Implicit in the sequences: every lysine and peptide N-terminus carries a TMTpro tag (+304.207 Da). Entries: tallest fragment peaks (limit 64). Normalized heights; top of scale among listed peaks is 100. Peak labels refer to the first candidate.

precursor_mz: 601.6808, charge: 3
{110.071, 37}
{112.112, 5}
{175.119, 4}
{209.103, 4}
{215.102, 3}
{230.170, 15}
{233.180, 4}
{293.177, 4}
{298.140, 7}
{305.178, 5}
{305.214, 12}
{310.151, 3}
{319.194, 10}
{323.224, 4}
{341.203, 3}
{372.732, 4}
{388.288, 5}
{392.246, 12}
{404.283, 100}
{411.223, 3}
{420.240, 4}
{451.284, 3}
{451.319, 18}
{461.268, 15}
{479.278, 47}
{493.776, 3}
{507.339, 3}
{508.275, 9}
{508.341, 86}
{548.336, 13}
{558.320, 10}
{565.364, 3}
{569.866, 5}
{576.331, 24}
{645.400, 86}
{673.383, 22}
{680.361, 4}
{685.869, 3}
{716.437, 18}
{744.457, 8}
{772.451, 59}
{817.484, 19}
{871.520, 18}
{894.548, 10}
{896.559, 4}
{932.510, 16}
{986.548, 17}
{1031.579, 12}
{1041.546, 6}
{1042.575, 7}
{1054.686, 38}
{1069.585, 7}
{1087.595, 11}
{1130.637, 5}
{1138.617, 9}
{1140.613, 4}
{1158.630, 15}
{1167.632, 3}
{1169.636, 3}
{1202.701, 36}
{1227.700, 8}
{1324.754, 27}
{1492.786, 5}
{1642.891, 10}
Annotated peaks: y1 at 451.319, y2 at 508.341, y3 at 645.400, y4 at 716.437, y5 at 817.484, y6 at 932.510, y7 at 1031.579, y8 at 1130.637, y9 at 1227.700, y10 at 1324.754, b1 at 392.246, b2 at 479.278, b3 at 576.331, b4 at 673.383, b5 at 772.451, b6 at 871.520, b7 at 986.548, b8 at 1087.595, b9 at 1158.630, b2-H2O at 461.268, b3-H2O at 558.320, b8-H2O at 1069.585, b9-H2O at 1140.613, a2 at 451.284, a3 at 548.336, a5 at 744.457, AH internal at 209.103, VD internal at 215.102, TAH internal at 310.151, PVVD internal at 411.223, PPVVD internal at 508.275, H immonium at 110.071, intact tag at 305.214
Top hit: SSPPVVDTAHGK
Assignment confidence: 0.99
Formula: C67[13C]14H133N17[15N]4O24 | Species: Mus musculus | Order taken from the database: none

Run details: Sample: Mus musculus. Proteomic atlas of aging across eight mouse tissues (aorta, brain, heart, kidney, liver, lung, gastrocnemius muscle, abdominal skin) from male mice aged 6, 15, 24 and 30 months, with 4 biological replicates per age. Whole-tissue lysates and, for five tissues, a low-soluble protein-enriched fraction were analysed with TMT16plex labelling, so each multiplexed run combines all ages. Recorded for this sample: strain: C57BL/6J; genotype: wild type; mixed in run: ages 6, 15, 24 and 30 months. Digestion enzyme: trypsin. The mass spectrometer used for acquisition was Orbitrap Fusion Lumos.